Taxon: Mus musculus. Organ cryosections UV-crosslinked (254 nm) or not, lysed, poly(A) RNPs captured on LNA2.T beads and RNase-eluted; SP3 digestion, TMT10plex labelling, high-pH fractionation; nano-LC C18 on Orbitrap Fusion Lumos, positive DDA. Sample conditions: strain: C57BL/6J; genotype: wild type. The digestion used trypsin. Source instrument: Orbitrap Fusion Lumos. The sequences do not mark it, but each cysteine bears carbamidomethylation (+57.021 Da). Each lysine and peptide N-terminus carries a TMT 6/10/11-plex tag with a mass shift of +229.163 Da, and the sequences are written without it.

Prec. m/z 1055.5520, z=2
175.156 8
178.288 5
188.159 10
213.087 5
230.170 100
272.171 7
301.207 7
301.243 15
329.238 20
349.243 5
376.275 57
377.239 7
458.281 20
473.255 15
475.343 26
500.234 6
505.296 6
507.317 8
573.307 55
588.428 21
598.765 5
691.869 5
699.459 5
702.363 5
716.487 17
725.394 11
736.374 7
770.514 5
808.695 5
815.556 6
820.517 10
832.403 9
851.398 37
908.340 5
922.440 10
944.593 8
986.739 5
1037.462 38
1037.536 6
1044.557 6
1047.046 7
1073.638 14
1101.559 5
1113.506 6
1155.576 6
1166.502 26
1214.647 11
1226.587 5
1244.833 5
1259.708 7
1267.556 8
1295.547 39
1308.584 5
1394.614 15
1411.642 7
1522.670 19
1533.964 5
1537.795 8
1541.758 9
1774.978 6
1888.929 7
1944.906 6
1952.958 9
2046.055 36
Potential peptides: {"VEDYDADEEVQLVK": "almost certain"}
PTMs: only the fixed ones
Molecular formula: C87[13C]8H150N18[15N]2O33
Theoretical neutral mass: 2109.0883 Da
Bonds covered: 13 of 13
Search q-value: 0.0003
Taxon: Mus musculus
Residues the ladder does not order: none
Explained peaks:
376.275: y1
475.343: y2
588.428: y3
716.487: y4
815.556: y5
944.593: y6
1073.638: y7
1259.708: y9
1537.795: y11
329.238: b1
458.281: b2
573.307: b3
736.374: b4
851.398: b5
922.440: b6
1037.462: b7
1166.502: b8
1295.547: b9
1394.614: b10
1522.670: b11
699.459: y4-NH3
301.243: a1
1267.556: a9
1047.046: parent-NH3²⁺
230.170: tag ion